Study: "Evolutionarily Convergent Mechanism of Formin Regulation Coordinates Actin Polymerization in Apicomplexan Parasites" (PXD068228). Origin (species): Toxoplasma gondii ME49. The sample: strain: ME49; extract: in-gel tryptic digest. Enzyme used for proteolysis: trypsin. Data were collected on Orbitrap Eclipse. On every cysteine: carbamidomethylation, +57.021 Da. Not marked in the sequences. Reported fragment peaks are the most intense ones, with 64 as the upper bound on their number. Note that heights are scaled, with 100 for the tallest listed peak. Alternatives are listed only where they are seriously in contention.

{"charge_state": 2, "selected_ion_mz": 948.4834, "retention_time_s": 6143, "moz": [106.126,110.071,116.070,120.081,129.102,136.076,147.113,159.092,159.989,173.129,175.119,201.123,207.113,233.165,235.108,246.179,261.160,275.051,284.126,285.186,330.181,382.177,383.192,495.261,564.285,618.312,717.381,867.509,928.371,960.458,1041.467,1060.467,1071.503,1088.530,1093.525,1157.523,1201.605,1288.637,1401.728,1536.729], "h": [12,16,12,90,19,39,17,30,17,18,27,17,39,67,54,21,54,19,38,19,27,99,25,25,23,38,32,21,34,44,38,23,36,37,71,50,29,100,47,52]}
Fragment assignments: y1 +K 147.11 | y2 +V 246.18 | y5 +NEE 618.31 | y6 +V 717.38 | y8 +NE 960.46 | y9 +Q 1088.53 | y10 +L 1201.61 | y11 +S 1288.64 | y12 +L 1401.73 | b2 +SF 235.11 | b3 +F 382.18 | b4 +L 495.26 | y1-18 129.10 | y9-17 1071.50 | a2 207.11 | internal LS-28 173.13 | internal LS 201.12 | internal FL-28 233.17 | internal FL 261.16 | Imm-F 120.08
ID: SFFLLSLQNEVNEEVK - strong, 90%
PTMs: none
Calculated monoisotopic mass: 1894.9676 Da
Precursor mass error: -8.1 ppm
Matched intensity: 60%
Cleavages seen: 11 of 15
Neutral mass: 1894.952 Da
Order not fixed by the main ion series: S1-F2, N9-E10, N12-E14